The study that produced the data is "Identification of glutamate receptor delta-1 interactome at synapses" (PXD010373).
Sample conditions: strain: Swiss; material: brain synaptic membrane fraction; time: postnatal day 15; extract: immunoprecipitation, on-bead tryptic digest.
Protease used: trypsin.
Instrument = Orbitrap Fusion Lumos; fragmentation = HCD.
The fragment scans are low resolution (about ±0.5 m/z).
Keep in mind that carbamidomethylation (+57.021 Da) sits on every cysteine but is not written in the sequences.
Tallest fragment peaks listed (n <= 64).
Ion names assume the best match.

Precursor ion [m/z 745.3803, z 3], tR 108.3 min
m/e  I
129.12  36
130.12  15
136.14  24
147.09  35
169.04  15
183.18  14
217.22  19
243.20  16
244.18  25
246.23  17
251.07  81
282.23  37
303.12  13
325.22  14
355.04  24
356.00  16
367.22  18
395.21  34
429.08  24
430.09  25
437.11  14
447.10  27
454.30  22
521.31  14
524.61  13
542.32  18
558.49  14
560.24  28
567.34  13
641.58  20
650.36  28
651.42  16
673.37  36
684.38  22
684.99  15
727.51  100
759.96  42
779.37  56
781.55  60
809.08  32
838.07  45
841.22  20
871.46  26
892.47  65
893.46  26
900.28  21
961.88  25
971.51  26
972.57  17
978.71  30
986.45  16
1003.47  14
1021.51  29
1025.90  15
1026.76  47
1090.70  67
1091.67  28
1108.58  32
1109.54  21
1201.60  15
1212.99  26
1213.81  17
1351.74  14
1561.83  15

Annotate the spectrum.
a2 at 251.07 | y7 at 892.47 | y13 2+ at 781.55 | y6 at 779.37 | y14 2+ at 838.07 | b6 at 673.37 | y1-H2O at 129.12 | y1 at 147.09 | y9 at 1108.58 | y17 2+ at 978.71 | y8 at 1021.51 | b5 at 560.24 | y5 at 650.36 | b4 at 447.10 | y7 M+1 at 893.46 | b4-H2O at 429.08 | imm(Y) at 136.14 | y9 M+1 at 1109.54 | b5-H2O at 542.32 | y2 at 246.23 | y13 at 1561.83 | y4 at 521.31 | y11 at 1351.74 | y8-H2O at 1003.47

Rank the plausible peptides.
DYPALLPLNESELEEQFVK (prob. 0.99)

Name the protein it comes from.
Mitochondrial translation release factor in rescue (Mtrfr, Q80VP5), residues 51 to 69.

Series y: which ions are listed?
y1, y2, y4, y5, y6, y7, y8, y9, y11, y13, y14 and y17.

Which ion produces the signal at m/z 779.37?
m/z 779.37 is due to y6, that is, the last 6 residues (EEQFVK), charge 1+.